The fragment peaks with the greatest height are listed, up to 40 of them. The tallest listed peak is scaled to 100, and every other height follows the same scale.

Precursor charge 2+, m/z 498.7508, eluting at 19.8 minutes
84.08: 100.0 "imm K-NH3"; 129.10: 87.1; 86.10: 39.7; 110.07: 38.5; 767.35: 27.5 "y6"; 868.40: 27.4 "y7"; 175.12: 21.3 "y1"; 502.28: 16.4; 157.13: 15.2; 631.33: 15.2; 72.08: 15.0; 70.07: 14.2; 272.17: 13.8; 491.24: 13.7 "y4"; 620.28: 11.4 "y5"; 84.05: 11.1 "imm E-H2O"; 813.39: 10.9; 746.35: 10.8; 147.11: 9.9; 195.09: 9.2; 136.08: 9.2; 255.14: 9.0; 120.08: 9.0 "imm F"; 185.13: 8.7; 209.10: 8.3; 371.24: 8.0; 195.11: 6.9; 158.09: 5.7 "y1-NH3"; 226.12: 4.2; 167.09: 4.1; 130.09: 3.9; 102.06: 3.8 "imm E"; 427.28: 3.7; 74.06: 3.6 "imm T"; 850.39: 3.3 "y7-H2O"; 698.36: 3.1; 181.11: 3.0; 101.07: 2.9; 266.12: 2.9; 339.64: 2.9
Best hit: KTFEMANR [near certain, 99%]
Molecular formula: C42H69N13O13S | Calculated mass: 995.4859 Da | Intensity explained: 39% | Bond coverage: 5 of 7 | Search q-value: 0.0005 | Organism: Dreissena polymorpha | Measured neutral mass: 995.487 Da

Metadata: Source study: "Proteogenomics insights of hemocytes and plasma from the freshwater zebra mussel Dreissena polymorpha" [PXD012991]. The sample was prepared from Dreissena polymorpha. Proteogenomic study of zebra mussel hemolymph combining RNA-seq-derived protein databases with shotgun proteomics to discover immune proteins in hemocytes and plasma. Four hemolymph-derived protein samples were analysed. Proteins were subjected to digestion with trypsin. For these measurements the instrument was Q Exactive.